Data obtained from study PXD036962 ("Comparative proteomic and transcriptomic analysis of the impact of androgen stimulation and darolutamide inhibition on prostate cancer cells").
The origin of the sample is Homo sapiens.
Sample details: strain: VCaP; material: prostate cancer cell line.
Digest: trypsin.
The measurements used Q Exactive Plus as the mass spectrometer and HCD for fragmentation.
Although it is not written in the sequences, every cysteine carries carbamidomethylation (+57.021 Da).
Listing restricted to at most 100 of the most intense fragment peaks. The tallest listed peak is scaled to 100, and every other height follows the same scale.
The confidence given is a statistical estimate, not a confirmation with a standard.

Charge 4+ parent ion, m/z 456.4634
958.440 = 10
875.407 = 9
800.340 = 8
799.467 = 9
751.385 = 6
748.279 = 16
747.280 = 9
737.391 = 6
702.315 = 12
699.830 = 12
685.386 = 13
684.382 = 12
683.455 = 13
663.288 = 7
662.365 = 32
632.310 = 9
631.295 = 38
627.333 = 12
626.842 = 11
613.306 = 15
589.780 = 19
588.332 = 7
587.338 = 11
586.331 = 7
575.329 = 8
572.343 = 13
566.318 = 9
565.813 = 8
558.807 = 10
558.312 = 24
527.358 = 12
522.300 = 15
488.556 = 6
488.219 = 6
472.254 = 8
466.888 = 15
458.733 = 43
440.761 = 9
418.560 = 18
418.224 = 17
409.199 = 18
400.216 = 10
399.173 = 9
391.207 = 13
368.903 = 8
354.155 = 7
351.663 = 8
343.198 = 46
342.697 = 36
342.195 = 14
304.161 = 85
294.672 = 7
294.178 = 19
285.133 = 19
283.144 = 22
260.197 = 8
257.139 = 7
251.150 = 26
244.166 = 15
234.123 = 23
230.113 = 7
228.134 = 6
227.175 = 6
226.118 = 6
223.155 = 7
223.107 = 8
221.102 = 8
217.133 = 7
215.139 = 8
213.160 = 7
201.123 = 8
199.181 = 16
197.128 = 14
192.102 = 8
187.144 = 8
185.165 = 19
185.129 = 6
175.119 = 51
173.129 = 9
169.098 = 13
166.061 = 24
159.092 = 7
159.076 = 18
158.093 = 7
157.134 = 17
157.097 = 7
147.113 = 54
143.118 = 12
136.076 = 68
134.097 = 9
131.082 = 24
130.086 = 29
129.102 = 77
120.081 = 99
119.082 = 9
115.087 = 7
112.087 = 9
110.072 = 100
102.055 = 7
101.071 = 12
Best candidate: VNFHM[+15.9949]FDVGGQRDER (99%)
Error: +1.5 ppm
Share of listed intensity explained: 27%
Measured neutral mass: 1821.824 Da
Stretches of unproven order: V1-F3, H4-M5, F6-D7, G9-D13
Peak annotations: 175.119 y1 +R, 304.161 y2 +E, 409.199 y7^2+, 458.733 y8^2+ +V, 589.780 y10^2+ +FD, 488.219 y12^3+ +HM[+15.9949], 158.093 y1-NH3, 101.071 imm. Q, 102.055 imm. E, 110.072 imm. H, 112.087 imm. R-NH3, 120.081 imm. F, 488.556 y12^3+ isotope